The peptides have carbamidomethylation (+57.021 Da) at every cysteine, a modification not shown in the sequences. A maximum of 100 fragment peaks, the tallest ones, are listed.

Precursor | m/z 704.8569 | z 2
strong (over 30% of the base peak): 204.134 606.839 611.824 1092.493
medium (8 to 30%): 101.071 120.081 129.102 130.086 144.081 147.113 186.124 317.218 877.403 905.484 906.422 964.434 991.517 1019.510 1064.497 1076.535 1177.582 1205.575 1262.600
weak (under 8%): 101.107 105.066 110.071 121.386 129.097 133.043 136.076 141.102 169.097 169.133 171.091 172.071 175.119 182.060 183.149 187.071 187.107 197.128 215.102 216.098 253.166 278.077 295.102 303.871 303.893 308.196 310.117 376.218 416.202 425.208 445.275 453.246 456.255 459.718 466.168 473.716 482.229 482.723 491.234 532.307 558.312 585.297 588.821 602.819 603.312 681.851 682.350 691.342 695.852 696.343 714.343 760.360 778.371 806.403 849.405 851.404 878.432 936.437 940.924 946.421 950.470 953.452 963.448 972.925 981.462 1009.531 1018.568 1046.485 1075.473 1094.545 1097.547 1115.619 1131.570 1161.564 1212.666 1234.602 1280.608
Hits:
1) ADLRET(+27.99)YSQLGK | 90%
Formula: C60H97N17O22 | Monoisotopic mass: 1407.6994 Da | Precursor mass error: -0.1 ppm | Cleavages seen: 9 of 11 | Protein: Myosin regulatory light chain 2, atrial isoform (MYL7, Q01449) | Protein positions: 55-66 | Species: Homo sapiens
Ions assigned:
147.113 y1
204.134 y2
317.218 y3
445.275 y4
532.307 y5
953.452 y8
611.824 y10²⁺
187.071 b2
456.255 b4
585.297 b5
714.343 b6
877.403 b7
964.434 b8
482.723 b8²⁺
1092.493 b9
1205.575 b10
1262.600 b11
129.102 y1-H2O
130.086 y1-NH3
186.124 y2-H2O
187.107 y2-NH3
806.403 y7-H2O
936.437 y8-NH3
602.819 y10-H2O²⁺
603.312 y10-NH3²⁺
946.421 b8-H2O
473.716 b8-H2O²⁺
1075.473 b9-NH3
849.405 a7
1064.497 a9
1177.582 a10
1234.602 a11
695.852 precursor-H2O²⁺
696.343 precursor-NH3²⁺
216.098 int(SQ)
101.071 imm(Q)
101.107 imm(K)
136.076 imm(Y)

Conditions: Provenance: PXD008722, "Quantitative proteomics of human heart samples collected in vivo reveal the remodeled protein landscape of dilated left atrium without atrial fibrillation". The origin of the sample is Homo sapiens. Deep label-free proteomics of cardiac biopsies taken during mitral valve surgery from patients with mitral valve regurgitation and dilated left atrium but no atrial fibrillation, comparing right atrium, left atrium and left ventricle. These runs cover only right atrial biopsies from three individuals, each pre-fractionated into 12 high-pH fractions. Sample conditions: material: right atrium biopsy; clinical group: mitral valve regurgitation; fraction: 1. The protease used was trypsin. Mass spectrometer: Q Exactive. Fragmentation method: HCD.